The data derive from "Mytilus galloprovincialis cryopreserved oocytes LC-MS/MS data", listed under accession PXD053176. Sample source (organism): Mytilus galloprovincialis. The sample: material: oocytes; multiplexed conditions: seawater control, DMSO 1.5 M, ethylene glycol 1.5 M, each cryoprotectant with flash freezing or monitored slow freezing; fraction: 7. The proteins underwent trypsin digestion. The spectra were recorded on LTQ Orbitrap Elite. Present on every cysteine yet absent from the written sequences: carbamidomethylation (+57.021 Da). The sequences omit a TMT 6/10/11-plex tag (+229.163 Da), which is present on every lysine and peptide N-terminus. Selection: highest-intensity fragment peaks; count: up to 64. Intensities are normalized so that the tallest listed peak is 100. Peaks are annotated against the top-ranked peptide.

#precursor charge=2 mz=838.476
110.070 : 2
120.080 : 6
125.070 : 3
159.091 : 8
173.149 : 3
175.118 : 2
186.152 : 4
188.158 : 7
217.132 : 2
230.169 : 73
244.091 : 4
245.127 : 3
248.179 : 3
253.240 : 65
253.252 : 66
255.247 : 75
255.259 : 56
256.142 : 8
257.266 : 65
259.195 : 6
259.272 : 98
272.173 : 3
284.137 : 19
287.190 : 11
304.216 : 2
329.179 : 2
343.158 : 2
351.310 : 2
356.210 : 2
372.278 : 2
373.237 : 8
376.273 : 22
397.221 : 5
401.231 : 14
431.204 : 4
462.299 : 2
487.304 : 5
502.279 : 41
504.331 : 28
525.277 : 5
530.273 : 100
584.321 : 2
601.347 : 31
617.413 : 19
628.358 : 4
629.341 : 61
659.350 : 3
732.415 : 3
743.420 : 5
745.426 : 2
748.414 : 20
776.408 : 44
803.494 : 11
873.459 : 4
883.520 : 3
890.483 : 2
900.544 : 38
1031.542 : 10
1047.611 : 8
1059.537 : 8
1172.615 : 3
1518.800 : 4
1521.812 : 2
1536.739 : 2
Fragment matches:
m/z 376.273: y1 +K
m/z 504.331: y2 +Q
m/z 617.413: y3 +L
m/z 803.494: y4 +W
m/z 900.544: y5 +P
m/z 1047.611: y6 +F
m/z 287.190: b1 +G
m/z 401.231: b2 +N
m/z 530.273: b3 +E
m/z 629.341: b4 +V
m/z 776.408: b5 +F
m/z 873.459: b6 +P
m/z 1059.537: b7 +W
m/z 1172.615: b8 +L
m/z 487.304: y2-17
m/z 883.520: y5-17
m/z 259.195: a1
m/z 373.237: a2
m/z 502.279: a3
m/z 601.347: a4
m/z 748.414: a5
m/z 1031.542: a7
m/z 343.158: int NEV
m/z 397.221: int PWL
m/z 431.204: int FPW
m/z 525.277: int PWLQ
m/z 120.080: Imm-F
m/z 159.091: Imm-W
m/z 230.169: cleaved tag
Proposed peptides:
#1 GNEVFPWLQK (99%)
PTMs: only the fixed ones
Chemical formula: C74[13C]8H124N16[15N]2O19